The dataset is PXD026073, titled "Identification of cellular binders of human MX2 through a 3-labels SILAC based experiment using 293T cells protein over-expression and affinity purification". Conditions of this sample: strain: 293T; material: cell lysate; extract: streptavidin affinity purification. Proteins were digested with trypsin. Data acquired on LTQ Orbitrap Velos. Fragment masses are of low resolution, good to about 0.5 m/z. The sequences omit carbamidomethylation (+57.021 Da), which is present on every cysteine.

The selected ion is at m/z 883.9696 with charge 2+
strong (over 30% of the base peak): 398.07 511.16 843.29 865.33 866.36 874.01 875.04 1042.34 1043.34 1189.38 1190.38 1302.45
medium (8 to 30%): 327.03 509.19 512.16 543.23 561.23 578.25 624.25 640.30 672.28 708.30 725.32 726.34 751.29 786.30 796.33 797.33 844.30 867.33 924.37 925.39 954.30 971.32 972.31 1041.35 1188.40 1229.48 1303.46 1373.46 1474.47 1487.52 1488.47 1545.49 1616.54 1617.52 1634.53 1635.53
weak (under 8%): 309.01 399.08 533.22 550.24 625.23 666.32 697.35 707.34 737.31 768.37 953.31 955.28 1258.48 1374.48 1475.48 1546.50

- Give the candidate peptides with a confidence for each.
  K(+4.03)FNALFAQGNYSEAAK(+4.03) [very high, 99%]

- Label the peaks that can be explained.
  1189.38 [y11] | 1042.34 [y10] | 843.29 [y8] | 1190.38 [y11 isotope] | 1043.34 [y10 isotope] | 1302.45 [y12] | 725.32 [b6] | 971.32 [y9] | 796.33 [b7] | 924.37 [b8] | 578.25 [b5] | 954.30 [y9-NH3] | 844.30 [y8 isotope] | 1487.52 [y14] | 1303.46 [y12 isotope] | 1373.46 [y13] | 972.31 [y9 isotope] | 1488.47 [y14 isotope] | 726.34 [b6 isotope] | 1634.53 [y15] | 561.23 [b5-NH3] | 925.39 [b8 isotope] | 797.33 [b7 isotope] | 1545.49 [b14] | 786.30 [y7] | 708.30 [b6-NH3] | 1474.47 [b13] | 509.19 [y5] | 672.28 [y6] | 1635.53 [y15 isotope] | 768.37 [a7] | 1258.48 [b11] | 1475.48 [b13 isotope] | 955.28 [y9-NH3 isotope] | 707.34 [b6-H2O] | 697.35 [a6] | 550.24 [a5] | 1546.50 [b14 isotope] | 953.31 [y9-H2O] | 1374.48 [y13 isotope]